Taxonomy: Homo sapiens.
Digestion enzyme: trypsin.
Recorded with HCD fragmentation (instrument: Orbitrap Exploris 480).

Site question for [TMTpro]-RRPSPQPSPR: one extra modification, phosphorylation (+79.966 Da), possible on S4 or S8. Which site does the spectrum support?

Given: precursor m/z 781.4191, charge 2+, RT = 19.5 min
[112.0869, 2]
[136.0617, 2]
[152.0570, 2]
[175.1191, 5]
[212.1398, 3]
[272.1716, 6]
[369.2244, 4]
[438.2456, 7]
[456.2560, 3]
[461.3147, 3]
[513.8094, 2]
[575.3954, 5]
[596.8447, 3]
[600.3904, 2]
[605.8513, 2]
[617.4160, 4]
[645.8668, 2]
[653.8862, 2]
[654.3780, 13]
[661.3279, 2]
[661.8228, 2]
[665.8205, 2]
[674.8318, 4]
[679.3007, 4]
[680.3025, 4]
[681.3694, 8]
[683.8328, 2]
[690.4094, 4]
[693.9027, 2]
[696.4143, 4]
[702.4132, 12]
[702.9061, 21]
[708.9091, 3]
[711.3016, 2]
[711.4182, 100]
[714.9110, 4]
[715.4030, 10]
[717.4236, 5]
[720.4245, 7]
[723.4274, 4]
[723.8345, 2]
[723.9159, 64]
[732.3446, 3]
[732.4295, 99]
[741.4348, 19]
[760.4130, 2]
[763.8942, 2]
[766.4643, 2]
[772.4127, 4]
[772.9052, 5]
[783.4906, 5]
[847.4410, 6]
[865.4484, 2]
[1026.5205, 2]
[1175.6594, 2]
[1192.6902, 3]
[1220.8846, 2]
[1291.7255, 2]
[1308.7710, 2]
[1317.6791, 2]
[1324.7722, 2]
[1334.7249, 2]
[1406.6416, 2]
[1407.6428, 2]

The residue carrying it is S4: [TMTpro]-RRPS[Phospho]PQPSPR. Judged by y4+ at 456.2560 and y6+ at 681.3694, the fit is to S4 and not to S8.

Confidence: high
Marked peaks:
* 175.1191 = y1+
* 272.1716 = y2+
* 456.2560 = y4+
* 681.3694 = y6+
* 461.3147 = b1+
* 617.4160 = b2+
* 438.2456 = y4-H2O+
* 847.4410 = y8-H3PO4+
* 600.3904 = b2-NH3+
* 783.4906 = b4-H3PO4+
* 1192.6902 = b8-H3PO4+
* 596.8447 = b8-H3PO4++
* 732.4295 = parent-H3PO4++
* 772.4127 = parent-H2O++
* 772.9052 = parent-NH3++
* 112.0869 = imm(R-NH3)